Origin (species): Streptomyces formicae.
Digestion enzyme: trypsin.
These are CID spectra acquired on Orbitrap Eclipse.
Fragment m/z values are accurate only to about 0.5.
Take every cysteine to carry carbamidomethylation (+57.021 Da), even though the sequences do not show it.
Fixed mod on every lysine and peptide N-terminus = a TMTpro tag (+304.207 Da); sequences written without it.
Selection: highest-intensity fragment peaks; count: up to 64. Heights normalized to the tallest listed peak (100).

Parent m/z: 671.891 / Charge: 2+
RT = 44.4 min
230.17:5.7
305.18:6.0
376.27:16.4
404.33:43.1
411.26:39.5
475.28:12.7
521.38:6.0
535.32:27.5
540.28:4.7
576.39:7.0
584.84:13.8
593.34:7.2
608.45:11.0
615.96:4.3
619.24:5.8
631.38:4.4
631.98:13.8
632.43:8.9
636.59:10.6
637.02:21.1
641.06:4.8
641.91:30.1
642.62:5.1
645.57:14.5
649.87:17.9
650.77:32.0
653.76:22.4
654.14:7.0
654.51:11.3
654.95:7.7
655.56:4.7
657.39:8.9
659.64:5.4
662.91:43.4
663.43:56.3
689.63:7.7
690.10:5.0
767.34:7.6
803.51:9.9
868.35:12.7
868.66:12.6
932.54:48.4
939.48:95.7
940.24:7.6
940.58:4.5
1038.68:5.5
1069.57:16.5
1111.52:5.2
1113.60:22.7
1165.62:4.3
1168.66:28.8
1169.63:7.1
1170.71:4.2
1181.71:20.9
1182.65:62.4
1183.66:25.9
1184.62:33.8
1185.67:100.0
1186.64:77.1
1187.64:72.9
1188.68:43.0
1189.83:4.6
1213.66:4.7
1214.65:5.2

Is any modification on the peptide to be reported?
Nope.

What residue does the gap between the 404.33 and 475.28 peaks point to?
Measured gap 70.95 versus residue mass 71.04: a match to alanine (A).

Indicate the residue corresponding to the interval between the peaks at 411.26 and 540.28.
Delta = 129.02; match: glutamate (E) (residue mass 129.04).

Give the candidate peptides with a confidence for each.
#1 VATVQEHVR (confidence 0.99)

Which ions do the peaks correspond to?
a1+ = 376.27 | b1+ = 404.33 | y3+ = 411.26 | b2+ = 475.28 | b7++ = 535.32 | y4+ = 540.28 | b3+ = 576.39 | b8++ = 584.84 | b4-H2O+ = 657.39 | p-H2O++ = 662.91 | y6+ = 767.34 | b5+ = 803.51 | y7+ = 868.35 | b6+ = 932.54 | y8+ = 939.48 | b7+ = 1069.57 | b8+ = 1168.66 | b8+ isotope = 1169.63

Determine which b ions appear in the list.
b1, b2, b3, b5, b6, b7 and b8.

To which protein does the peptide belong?
Aldehyde dehydrogenase (KY5_2591, A0A291Q7D2), residues 357 to 365.

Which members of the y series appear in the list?
y3, y4, y6, y7 and y8.

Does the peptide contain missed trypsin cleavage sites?
No, none.